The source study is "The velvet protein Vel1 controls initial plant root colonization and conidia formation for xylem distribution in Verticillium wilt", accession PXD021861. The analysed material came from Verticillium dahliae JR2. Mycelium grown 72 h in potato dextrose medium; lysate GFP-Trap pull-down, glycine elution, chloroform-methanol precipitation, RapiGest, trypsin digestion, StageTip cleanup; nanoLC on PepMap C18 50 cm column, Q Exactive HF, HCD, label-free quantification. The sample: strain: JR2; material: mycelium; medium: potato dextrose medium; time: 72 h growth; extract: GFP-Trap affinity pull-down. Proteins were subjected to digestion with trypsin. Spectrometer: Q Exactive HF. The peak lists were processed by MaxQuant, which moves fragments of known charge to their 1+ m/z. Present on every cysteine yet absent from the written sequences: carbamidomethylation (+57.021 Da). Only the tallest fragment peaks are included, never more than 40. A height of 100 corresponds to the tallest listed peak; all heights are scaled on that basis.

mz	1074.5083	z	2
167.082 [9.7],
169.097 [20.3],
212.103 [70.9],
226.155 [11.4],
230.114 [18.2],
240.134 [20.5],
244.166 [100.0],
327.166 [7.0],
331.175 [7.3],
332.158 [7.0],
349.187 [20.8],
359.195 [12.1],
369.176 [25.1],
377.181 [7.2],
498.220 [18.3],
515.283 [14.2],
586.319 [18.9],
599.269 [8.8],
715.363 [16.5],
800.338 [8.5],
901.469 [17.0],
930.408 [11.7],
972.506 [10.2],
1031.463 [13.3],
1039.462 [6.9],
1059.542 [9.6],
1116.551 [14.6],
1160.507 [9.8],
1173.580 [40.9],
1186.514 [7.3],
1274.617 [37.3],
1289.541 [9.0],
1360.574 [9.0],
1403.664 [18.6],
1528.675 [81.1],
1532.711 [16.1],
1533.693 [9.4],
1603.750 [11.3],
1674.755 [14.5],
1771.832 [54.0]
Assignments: y2 (244.166), y3 (359.195), y5 (515.283), y6 (586.319), y7 (715.363), y9 (901.469), y10 (972.506), y11 (1059.542), y12 (1116.551), y13 (1173.580), y14 (1274.617), y15 (1403.664), y16 (1532.711), y17 (1603.750), y19 (1771.832), b3 (230.114), b4 (377.181), y2-H2O (226.155), b3-H2O (212.103), a4 (349.187), PA internal (169.097), PAA internal (240.134), PAAE internal (369.176), PAAEE internal (498.220), PAAEET internal (599.269)
Putative peptide: GTAFPAAEETGGSASVEAGVDPK
Assignment confidence: near certain
Elemental formula: C91H142N24O36
Monoisotopic mass: 2147.0019 Da
Matched intensity: 74%
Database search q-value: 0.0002
Source protein: Probable electron transfer flavoprotein subunit alpha (BJF96_g100, A0A2J8DSD0)
Species: Verticillium dahliae
Neutral mass: 2147.002 Da
Stretches of unproven order: G1-A3, P5-A6, S15-V16, G19-V20, P22-K23